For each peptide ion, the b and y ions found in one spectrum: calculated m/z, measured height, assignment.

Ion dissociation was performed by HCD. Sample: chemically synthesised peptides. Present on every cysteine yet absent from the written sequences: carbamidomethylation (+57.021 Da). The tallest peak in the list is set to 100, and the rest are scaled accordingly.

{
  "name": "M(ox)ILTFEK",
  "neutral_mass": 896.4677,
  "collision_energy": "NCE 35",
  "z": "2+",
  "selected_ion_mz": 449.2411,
  "mz": [147.113,261.127,276.155,319.181,374.211,423.224,475.258,524.271,637.356,750.440],
  "i": [76,29,57,1,14,77,1,88,100,17],
  "ion": ["y1","b2","y2","y5++","b3","y3","b4","y4","y5","y6"]
}

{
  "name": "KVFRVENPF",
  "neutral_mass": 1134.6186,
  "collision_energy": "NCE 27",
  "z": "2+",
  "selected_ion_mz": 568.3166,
  "mz": [166.086,228.171,263.139,375.239,377.182,380.229,437.251,485.777,506.225,531.340,605.293,630.409,759.451,761.394,873.494,908.462,1007.531],
  "i": [1,3,100,1,9,2,17,29,1,3,1,4,18,3,92,36,27],
  "ion": ["y1","b2","y2","b3","y3","b6++","b7++","b8++","y4","b4","y5","b5","b6","y6","b7","y7","y8"]
}

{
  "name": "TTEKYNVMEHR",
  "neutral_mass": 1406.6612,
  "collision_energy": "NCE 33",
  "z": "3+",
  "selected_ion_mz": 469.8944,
  "mz": [156.593,175.119,203.103,286.634,312.178,336.168,369.177,393.190,441.220,474.721,484.231,538.769,572.261,603.290,623.304,653.814,671.329,737.346,785.372,836.415,948.436],
  "i": [4,36,23,15,63,5,4,3,80,5,3,27,100,35,8,31,22,27,26,13,23],
  "ion": ["y2++","y1","b2","y4++","y2","y5++","b6++","y6++","y3","y7++","b8++","y8++","y4","y9++","b5","y10++","y5","b6","y6","b7","y7"]
}

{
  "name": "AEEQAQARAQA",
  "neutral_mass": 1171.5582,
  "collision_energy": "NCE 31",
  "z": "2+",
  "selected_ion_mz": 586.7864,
  "mz": [201.087,218.114,289.151,322.677,330.130,358.196,422.225,442.715,445.252,458.188,478.233,486.746,516.289,529.225,542.263,644.347,657.284,715.385,728.321,843.443,884.422,955.459,972.486,1083.518],
  "i": [67,4,4,1,16,1,2,3,23,9,5,3,51,10,1,68,2,100,2,46,12,20,45,2],
  "ion": ["b2","y2","y3","y6++","b3","y7++","y8++","b8++","y4","b4","b9++","y9++","y5","b5","b10++","y6","b6","y7","b7","y8","b8","b9","y9","b10"]
}

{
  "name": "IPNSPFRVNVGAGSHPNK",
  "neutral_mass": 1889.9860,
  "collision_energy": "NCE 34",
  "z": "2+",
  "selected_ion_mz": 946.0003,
  "mz": [147.113,261.156,358.208,412.219,495.267,626.844,639.321,767.400,812.441,840.932,872.948,889.458,980.491,1025.553,1124.621,1181.643,1252.680,1309.701,1396.733,1533.792],
  "i": [9,24,100,7,5,3,5,21,4,4,14,27,3,4,6,4,9,8,24,42],
  "ion": ["y1","y2","y3","b4","y4","b12++","y6","b15++","b7","y16++","b17++","y17++","y10","b9","b10","b11","b12","b13","b14","b15"]
}

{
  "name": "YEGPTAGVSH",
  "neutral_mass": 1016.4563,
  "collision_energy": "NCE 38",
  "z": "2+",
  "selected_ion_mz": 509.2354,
  "mz": [156.077,243.109,293.113,334.672,342.177,350.135,399.199,470.236,571.283,668.336,725.358,854.400],
  "i": [100,89,38,17,12,9,50,39,26,13,40,7],
  "ion": ["y1","y2","b2","y7++","y3","b3","y4","y5","y6","y7","y8","y9"]
}

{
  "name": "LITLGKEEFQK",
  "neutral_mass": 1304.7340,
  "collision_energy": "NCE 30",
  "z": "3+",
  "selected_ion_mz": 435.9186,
  "mz": [147.113,227.175,275.171,328.223,404.714,422.240,433.224,489.766,540.290,551.282,596.832,680.325,808.420,865.441,978.525,1079.573],
  "i": [22,24,5,3,4,9,37,35,100,7,20,22,6,66,8,2],
  "ion": ["y1","b2","y2","b3","y6++","y3","y7++","y8++","y9++","y4","y10++","y5","y6","y7","y8","y9"]
}

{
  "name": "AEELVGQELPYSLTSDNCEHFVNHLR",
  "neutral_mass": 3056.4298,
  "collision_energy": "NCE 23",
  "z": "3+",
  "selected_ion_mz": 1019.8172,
  "mz": [175.119,201.087,288.203,330.130,425.262,443.214,461.754,526.275,539.305,542.282,599.304,606.291,638.373,663.312,720.826,727.362,764.341,785.442,814.865,856.405,871.407,914.923,922.501,969.489,996.455,1044.981,1101.523,1166.045,1230.074,1258.585,1260.073,1308.119,1325.617,1364.661,1429.182,1527.676,1628.723],
  "i": [4,23,1,45,2,54,1,1,4,32,6,1,1,1,1,7,4,2,5,13,5,5,2,11,3,79,28,23,11,100,16,27,2,3,3,1,1],
  "ion": ["y1","b2","y2","b3","y3","b4","y7++","y8++","y4","b5","b6","y9++","y5","y10++","y11++","b7","y12++","y6","y13++","b8","y14++","y15++","y7","b9","y16++","y17++","y18++","y19++","y20++","y21++","b22++","y22++","y10","y23++","y24++","y12","y13"]
}